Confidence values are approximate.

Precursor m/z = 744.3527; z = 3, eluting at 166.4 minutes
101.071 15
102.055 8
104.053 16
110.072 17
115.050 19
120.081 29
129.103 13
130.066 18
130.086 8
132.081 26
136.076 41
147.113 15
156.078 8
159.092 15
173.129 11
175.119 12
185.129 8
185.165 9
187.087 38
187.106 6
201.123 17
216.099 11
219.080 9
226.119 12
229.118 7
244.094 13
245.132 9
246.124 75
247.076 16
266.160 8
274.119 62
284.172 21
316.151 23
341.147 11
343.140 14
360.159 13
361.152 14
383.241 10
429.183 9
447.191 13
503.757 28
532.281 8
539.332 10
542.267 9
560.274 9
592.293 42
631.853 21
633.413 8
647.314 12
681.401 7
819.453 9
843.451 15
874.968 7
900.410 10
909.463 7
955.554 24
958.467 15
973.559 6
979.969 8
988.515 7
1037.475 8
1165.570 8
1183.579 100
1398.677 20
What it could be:
1. SWSLDMLSQPQDSMELVHK (prob. 99%)
Mods: none | Elemental formula: C96H151N25O32S2 | Explained intensity: 62% | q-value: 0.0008 | Measured neutral mass: 2230.036 Da | Termini: one end was not made by the enzyme | Order taken from the database: S1-W2, L4-L7, S8-Q9, P10-Q11, D12-L16
Peaks accounted for: y1 (147.113) | y2 (284.172) | y3 (383.241) | y8 (958.467) | y10 (1183.579) | y10^2 (592.293) | y12 (1398.677) | b2 (274.119) | b3 (361.152) | y1-H2O (129.103) | y1-NH3 (130.086) | y2-H2O (266.160) | y10-H2O (1165.570) | y11-H2O^2 (647.314) | b3-H2O (343.140) | a2 (246.124) | internal SL-CO (173.129) | internal SL (201.123) | internal SQ (216.099) | internal SM (219.080) | internal QP (226.119) | internal LD (229.118) | internal QD (244.094) | internal ML (245.132) | internal DM (247.076) | internal SLD (316.151) | internal PQD (341.147) | internal LDM (360.159) | internal SLDM (447.191) | immonium Q (101.071) | immonium E (102.055) | immonium M (104.053) | immonium H (110.072) | immonium W (159.092)

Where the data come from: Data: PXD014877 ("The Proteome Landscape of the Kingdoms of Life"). Conditions of this sample: organism: Gallus gallus; fraction: high-pH fraction 7. The sample was digested using trypsin. The spectra come from Q Exactive, and fragmentation was by HCD.